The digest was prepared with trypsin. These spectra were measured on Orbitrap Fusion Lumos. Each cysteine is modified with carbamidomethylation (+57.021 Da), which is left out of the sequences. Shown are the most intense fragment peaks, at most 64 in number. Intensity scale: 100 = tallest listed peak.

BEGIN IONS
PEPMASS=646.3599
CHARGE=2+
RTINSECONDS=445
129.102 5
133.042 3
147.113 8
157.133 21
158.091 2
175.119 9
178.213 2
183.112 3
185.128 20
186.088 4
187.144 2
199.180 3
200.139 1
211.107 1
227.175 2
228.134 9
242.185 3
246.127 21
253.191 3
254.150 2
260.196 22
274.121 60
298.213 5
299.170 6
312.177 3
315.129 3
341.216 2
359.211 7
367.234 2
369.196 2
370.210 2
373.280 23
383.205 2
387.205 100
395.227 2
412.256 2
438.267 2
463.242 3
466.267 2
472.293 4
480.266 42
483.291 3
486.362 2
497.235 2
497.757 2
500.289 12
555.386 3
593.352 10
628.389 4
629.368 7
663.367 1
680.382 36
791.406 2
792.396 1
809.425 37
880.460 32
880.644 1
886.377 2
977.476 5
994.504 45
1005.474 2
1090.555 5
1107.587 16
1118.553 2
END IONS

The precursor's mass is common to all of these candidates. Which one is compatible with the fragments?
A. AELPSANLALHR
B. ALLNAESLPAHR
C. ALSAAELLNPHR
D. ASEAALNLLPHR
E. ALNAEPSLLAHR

The answer is B, ALLNAESLPAHR. Matched fragment ions of the b and y series: 2 for A, 14 for B, 4 for C, 2 for D and 6 for E.

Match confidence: 99%
Peak labels:
y1 175.119
y2 312.177
y4 480.266
y5 593.352
y6 680.382
y7 809.425
y8 880.460
y9 994.504
y9^2 497.757
y10 1107.587
b2 185.128
b3 298.213
b4 412.256
b5 483.291
y1-17 158.091
y4-17 463.242
y7-17 792.396
y9-17 977.476
y10-17 1090.555
b4-17 395.227
b5-17 466.267
a2 157.133
NA internal 186.088
LL-28 internal 199.180
LN-28 internal 200.139
LL internal 227.175
LN internal 228.134
LNA internal 299.170
NAE internal 315.129
LLN internal 341.216